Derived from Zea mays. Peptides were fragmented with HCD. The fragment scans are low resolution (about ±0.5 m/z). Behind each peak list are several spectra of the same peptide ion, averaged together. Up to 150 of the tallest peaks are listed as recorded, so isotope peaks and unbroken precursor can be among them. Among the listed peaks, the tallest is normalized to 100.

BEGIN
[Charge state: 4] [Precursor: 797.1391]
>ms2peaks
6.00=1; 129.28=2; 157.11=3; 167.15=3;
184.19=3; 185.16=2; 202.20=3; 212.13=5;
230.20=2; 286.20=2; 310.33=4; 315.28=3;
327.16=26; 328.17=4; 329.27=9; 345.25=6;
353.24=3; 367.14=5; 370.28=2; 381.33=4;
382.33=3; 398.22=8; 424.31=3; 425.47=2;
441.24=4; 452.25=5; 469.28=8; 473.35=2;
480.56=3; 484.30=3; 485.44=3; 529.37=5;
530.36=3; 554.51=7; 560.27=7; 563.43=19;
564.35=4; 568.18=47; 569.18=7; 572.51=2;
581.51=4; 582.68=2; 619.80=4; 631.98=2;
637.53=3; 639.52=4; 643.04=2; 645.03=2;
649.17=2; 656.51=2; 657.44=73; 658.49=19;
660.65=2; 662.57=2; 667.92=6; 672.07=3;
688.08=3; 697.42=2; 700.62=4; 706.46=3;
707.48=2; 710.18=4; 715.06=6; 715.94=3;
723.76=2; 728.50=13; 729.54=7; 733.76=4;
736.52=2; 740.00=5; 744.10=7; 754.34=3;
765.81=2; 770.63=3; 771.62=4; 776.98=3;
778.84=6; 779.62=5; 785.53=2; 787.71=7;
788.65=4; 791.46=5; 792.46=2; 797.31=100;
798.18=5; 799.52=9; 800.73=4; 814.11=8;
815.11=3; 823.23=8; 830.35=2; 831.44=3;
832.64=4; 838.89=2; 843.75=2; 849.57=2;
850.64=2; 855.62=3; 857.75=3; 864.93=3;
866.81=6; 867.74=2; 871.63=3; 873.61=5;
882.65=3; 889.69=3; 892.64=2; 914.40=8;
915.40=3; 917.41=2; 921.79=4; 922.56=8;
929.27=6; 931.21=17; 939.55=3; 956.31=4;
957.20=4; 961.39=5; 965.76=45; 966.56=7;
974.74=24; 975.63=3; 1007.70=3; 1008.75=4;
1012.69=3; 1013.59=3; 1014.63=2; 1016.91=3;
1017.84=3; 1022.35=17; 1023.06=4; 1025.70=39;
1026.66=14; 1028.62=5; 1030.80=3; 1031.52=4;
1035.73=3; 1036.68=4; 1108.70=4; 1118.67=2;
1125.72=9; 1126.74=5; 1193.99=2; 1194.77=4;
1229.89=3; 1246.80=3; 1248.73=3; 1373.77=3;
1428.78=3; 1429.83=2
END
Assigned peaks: 286.20 is b3 | 329.27 is y6^2 | 560.27 is y5 | 563.43 is y11^2 | 657.44 is y6 | 658.49 is y6+i | 728.50 is y7 | 729.54 is y7+i | 736.52 is b7 | 744.10 is b14^2 | 787.71 is b15^2 | 799.52 is y8 | 814.11 is b16-H2O^2 | 823.23 is b16^2 | 849.57 is b8 | 866.81 is b17^2 | 914.40 is y9 | 915.40 is y9+i | 931.21 is b18^2 | 965.76 is b19-H2O^2 | 974.74 is b19^2 | 1022.35 is b20-H2O^2 | 1025.70 is y20^2 | 1028.62 is y10 | 1035.73 is b10 | 1125.72 is y11 | 1126.74 is y11+i
Proposed peptide: ALTSEPHIGETHVNSASESIPNDAAPPTQSK 0.99
PTMs: none
Intensity explained: 38%
Backbone bonds with an ion: 18 of 30